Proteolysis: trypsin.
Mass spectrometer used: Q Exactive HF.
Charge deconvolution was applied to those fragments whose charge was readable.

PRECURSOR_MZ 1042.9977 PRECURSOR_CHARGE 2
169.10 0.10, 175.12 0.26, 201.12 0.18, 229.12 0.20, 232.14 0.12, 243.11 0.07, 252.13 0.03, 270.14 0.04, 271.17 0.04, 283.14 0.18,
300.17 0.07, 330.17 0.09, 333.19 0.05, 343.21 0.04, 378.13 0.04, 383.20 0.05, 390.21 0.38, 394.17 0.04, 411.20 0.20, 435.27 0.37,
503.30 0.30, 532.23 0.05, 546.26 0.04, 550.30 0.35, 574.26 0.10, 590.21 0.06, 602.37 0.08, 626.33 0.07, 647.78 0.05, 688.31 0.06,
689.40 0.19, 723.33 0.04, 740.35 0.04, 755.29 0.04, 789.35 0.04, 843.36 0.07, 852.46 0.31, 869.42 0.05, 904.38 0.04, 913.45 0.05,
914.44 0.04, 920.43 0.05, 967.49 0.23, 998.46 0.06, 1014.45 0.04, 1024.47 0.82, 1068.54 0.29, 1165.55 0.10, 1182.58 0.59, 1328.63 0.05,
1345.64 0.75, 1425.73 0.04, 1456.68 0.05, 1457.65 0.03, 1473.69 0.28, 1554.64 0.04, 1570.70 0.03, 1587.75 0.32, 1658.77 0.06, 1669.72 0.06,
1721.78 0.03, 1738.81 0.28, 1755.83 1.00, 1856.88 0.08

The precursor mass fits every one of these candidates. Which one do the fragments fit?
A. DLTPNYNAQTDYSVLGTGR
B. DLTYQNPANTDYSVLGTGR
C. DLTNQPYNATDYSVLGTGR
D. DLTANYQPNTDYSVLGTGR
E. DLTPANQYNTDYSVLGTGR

Option: E; peptide: DLTPANQYNTDYSVLGTGR. The matched b and y ions number 15 for A, 15 for B, 14 for C, 15 for D and 19 for E.

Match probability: 0.99
Annotation: 175.12 -> y1; 232.14 -> y2; 333.19 -> y3; 390.21 -> y4; 503.30 -> y5; 602.37 -> y6; 689.40 -> y7; 852.46 -> y8; 967.49 -> y9; 1068.54 -> y10; 1182.58 -> y11; 1345.64 -> y12; 1473.69 -> y13; 1587.75 -> y14; 1658.77 -> y15; 1755.83 -> y16; 1856.88 -> y17; 229.12 -> b2; 330.17 -> b3; 1165.55 -> y11-NH3; 1456.68 -> y13-NH3; 1738.81 -> y16-NH3; 869.42 -> y16-H2O++; 920.43 -> y17-NH3++; 723.33 -> b7-NH3; 201.12 -> a2; 169.10 -> int(PA); 243.11 -> int(NQ); 252.13 -> int(TPA-H2O); 270.14 -> int(TPA); 283.14 -> int(PAN); 411.20 -> int(PANQ); 574.26 -> int(PANQY); 688.31 -> int(PANQYN)